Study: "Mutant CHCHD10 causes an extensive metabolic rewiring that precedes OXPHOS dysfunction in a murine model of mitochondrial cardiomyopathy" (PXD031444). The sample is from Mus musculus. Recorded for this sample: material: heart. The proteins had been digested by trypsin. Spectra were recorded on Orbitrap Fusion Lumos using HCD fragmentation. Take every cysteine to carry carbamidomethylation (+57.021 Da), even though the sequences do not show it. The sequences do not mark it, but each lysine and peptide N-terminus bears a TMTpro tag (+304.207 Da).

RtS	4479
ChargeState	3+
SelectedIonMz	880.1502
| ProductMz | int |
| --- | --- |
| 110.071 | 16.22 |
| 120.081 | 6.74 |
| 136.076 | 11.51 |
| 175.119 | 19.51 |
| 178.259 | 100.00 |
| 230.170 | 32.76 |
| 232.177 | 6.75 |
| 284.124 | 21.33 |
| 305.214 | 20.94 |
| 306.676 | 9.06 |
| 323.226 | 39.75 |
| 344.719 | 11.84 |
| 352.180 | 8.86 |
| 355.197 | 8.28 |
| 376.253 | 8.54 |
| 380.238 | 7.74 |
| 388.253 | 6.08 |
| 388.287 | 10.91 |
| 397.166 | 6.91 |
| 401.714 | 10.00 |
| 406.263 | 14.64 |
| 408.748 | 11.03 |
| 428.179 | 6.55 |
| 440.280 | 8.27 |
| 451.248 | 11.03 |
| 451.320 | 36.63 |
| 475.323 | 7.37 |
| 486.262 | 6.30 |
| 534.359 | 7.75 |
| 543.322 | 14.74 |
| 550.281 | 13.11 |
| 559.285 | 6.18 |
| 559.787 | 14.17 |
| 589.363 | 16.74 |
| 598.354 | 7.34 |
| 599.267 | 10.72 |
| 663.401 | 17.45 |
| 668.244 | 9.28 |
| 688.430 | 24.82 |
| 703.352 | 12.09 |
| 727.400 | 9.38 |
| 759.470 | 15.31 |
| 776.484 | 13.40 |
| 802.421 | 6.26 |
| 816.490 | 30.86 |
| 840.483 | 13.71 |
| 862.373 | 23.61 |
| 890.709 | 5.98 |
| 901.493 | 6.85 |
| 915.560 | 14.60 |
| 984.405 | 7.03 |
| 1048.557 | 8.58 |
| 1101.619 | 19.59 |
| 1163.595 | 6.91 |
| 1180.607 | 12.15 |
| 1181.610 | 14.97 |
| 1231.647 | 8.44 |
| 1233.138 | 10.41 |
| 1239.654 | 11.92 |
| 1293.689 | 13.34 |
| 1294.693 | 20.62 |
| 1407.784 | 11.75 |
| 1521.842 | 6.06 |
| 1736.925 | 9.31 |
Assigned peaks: y(1) = 451.320 | y(2) = 598.354 | y(3) = 727.400 | y(4) = 840.483 | b(1) = 376.253 | b(2) = 475.323 | b(3) = 589.363 | b(4) = 688.430 | b(5) = 759.470 | b(6) = 816.490 | b(7) = 915.560 | b(9) = 1101.619 | y(2)-CH4SO = 534.359 | y(3)-CH4SO = 663.401 | y(3)-H2O++ = 355.197 | y(4)-CH4SO = 776.484 | internal GEP = 284.124 | internal PGEVTD = 599.267 | tag ion = 305.214
ID: AVNVAGVGEPGEVTDVIEM[Oxidation]K
Probability correct: 99%
Other contenders: nothing close
Calculated mass: 2637.4181 Da | Share of listed intensity explained: 33% | Cleavages seen: 12 of 19 | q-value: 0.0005 | Species: Mus musculus